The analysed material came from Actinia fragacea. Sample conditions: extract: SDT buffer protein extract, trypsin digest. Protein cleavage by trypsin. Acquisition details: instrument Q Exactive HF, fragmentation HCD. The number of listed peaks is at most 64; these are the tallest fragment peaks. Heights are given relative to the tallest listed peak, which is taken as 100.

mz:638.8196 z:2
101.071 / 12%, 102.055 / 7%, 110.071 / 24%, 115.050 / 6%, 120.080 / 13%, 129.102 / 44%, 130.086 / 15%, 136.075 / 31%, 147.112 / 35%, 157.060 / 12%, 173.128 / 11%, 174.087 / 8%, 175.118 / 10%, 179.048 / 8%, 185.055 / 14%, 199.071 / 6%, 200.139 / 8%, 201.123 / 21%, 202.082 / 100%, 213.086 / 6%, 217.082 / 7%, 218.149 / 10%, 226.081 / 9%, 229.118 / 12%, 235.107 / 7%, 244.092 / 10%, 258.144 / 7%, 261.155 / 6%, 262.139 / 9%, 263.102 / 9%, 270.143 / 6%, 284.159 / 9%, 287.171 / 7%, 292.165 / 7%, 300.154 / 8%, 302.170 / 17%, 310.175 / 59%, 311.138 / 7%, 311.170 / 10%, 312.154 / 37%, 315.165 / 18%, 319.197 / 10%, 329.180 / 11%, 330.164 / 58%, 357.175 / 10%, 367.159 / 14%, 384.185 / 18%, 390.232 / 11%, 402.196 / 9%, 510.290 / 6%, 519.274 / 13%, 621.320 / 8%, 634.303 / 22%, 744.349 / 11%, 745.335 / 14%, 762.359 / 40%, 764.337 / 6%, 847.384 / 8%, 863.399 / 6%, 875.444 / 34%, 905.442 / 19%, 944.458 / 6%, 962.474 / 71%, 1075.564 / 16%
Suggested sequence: SNLSIQDEATAK
Estimated confidence: near certain, 99%
PTMs: none
Chemical formula: C52H89N15O22
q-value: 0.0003
Protein match: Flagellar radial spoke protein 2-like (LOC116303235, A0A6P8INH3)
Specificity: one end was not made by the enzyme
Ions assigned: y1 = 147.112; y2 = 218.149; y3 = 319.197; y4 = 390.232; y5 = 519.274; y6 = 634.303; y7 = 762.359; y8 = 875.444; y9 = 962.474; y10 = 1075.564; b2 = 202.082; b3 = 315.165; b4 = 402.196; y1-H2O = 129.102; y1-NH3 = 130.086; y2-H2O = 200.139; y2-NH3 = 201.123; y3-NH3 = 302.170; y7-H2O = 744.349; y7-NH3 = 745.335; y9-H2O = 944.458; b2-NH3 = 185.055; b4-H2O = 384.185; a2 = 174.087; a3 = 287.171; int(QD) = 244.092; int(SIQ-H2O) = 311.170; int(SIQ) = 329.180; int(IQD) = 357.175; imm. Q = 101.071; imm. E = 102.055